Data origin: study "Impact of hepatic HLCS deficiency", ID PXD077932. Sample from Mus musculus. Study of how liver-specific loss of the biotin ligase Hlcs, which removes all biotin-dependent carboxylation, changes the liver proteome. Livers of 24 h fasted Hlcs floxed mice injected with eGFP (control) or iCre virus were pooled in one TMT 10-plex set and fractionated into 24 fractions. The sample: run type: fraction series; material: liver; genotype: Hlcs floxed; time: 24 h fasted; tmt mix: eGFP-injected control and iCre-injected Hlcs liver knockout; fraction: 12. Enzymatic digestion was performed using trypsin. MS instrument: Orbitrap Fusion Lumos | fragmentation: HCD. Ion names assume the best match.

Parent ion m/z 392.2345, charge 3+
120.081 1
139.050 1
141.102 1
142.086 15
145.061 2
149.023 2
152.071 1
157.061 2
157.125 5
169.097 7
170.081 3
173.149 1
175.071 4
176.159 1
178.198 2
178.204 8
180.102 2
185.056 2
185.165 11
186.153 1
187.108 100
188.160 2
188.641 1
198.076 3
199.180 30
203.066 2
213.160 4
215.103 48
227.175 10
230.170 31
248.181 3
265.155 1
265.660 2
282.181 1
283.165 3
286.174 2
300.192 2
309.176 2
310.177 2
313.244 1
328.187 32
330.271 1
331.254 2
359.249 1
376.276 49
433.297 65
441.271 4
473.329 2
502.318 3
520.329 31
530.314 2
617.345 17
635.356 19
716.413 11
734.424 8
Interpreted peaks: y1 +K[TMT6plex] = 376.276 | y1++ = 188.641 | y2 +G = 433.297 | y3 +S = 520.329 | y4 +D = 635.356 | y5 +V = 734.424 | b2 +DV = 215.103 | b3 +I = 328.187 | b4 +I = 441.271 | y1-NH3 = 359.249 | y3-H2O = 502.318 | y4-H2O = 617.345 | y4-H2O++ = 309.176 | y5-H2O = 716.413 | b3-H2O = 310.177 | a2 = 187.108 | a3 = 300.192 | internal SG = 145.061 | internal DS-CO = 175.071 | internal DS-H2O = 185.056 | internal VI-CO = 185.165 | internal II-CO = 199.180 | internal DS = 203.066 | internal VI = 213.160 | internal II = 227.175 | intact tag = 230.170
Proposed sequence: DVIIVDSGK[TMT6plex]
Estimated probability: 0.99
Modified residues: a TMT 6/10/11-plex tag on K9
Molecular formula: C49[13C]4H92N11[15N]O17
Error: +0.7 ppm
Intensity explained: 86%
Bond coverage: 7 of 8
Protein's organism: Mus musculus